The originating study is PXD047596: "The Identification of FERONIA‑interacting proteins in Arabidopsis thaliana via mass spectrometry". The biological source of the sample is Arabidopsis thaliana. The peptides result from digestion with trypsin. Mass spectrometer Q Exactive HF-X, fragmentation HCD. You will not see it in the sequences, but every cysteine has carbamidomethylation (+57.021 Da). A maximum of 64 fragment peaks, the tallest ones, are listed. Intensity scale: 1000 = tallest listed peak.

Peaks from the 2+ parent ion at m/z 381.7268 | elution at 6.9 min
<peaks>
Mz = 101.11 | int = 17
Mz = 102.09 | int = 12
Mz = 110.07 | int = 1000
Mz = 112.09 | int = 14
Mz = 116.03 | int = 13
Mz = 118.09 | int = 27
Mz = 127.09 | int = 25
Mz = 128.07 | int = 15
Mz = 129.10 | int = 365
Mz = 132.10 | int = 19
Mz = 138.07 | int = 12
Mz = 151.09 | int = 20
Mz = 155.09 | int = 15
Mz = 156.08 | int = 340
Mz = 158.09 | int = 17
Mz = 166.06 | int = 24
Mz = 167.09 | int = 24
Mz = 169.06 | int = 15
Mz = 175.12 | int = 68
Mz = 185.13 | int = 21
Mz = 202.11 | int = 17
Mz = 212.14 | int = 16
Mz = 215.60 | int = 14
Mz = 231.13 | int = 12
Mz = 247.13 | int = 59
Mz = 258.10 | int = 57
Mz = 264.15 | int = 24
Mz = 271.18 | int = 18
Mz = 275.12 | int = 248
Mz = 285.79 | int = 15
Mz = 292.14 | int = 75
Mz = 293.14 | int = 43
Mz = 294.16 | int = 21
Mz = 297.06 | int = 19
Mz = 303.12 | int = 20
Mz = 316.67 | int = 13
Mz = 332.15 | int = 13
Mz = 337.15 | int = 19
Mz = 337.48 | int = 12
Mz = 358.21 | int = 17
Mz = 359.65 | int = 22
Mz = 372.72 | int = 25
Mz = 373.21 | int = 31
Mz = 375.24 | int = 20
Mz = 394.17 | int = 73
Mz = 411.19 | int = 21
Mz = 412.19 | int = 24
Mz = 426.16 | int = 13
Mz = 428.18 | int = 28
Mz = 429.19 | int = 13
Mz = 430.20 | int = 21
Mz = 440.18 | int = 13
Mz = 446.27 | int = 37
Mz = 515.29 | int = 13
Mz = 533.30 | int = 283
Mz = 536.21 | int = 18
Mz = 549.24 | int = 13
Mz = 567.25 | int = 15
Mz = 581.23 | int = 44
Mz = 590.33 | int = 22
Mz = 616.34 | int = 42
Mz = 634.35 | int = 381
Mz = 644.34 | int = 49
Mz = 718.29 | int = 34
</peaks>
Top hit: KTSASIR
P(correct): 0.99
Modified residues: none; Formula: C31H59N11O11; Monoisotopic mass: 761.4396 Da; Precursor error: -0.7 ppm; Observed mass: 761.439 Da; Stretches of unproven order: S5-I6
Peak assignments:
y1: 175.12
y3: 375.24
y4: 446.27
y5: 533.30
y6: 634.35
y1-NH3: 158.09
y2-NH3: 271.18
y3-NH3: 358.21
y5-H2O: 515.29
y6-H2O: 616.34
b2-H2O: 212.14
a1: 101.11
precursor-H2O^2: 372.72
precursor-NH3^2: 373.21
immonium R-NH3: 112.09